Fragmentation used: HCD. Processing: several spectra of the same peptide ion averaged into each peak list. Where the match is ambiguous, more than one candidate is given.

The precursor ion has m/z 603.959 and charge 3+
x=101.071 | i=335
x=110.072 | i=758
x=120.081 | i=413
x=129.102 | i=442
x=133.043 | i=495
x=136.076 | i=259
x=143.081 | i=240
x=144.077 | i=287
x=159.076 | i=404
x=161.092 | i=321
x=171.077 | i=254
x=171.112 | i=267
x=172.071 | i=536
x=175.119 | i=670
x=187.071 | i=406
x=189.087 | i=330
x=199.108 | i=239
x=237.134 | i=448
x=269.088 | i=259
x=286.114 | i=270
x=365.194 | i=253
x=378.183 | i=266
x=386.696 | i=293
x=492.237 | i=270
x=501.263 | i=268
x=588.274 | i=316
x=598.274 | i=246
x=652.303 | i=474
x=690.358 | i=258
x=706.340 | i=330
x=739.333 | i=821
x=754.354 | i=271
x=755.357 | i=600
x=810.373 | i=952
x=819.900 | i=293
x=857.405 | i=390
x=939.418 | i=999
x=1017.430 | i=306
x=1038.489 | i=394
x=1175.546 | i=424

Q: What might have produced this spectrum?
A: [+43.0058]-QNLHVHVEASGEQYR (prob. 99%)

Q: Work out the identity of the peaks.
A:
101.071,Q immonium
110.072,H immonium
136.076,Y immonium
144.077,a1
159.076,internal-AS
172.071,b1
175.119,y1
187.071,internal-GE
237.134,internal-HV
269.088,b2-NH3
286.114,b2
365.194,internal-NLH
378.183,b6-NH3^2
386.696,b6^2
492.237,b8-NH3^2
588.274,y10^2
652.303,y5
706.340,y12^2
739.333,y6
755.357,b6-NH3
810.373,y7
819.900,y14^2
939.418,y8
1038.489,y9
1175.546,y10